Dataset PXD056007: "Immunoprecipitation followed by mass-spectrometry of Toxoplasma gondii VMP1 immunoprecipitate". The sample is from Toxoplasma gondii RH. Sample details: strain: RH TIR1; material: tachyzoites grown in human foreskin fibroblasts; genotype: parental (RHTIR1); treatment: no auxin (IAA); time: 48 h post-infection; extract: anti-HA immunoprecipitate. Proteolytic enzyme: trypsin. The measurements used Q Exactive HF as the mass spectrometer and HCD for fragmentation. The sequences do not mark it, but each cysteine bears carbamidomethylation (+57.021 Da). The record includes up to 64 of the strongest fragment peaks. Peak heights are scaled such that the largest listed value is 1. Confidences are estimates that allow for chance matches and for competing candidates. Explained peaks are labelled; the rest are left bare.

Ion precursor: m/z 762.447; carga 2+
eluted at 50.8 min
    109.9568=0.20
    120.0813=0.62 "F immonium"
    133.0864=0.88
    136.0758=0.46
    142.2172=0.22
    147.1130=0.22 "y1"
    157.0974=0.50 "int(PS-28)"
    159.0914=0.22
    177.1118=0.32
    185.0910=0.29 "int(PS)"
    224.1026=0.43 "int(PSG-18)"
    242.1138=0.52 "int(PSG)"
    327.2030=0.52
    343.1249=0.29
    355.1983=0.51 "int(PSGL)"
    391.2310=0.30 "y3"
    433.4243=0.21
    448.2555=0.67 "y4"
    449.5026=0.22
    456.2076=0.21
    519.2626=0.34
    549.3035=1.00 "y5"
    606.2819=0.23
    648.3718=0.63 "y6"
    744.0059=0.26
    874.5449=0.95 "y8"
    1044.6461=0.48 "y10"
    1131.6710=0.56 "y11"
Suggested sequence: [-17.0265]-QLAPSGLLLVTGPFK
ID confidence: 0.99
Bonds covered: 8 of 14 | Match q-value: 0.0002 | Neutral mass: 1522.879 Da | Residues whose order the peaks leave open: Q1-P4, G6-L7, P13-F14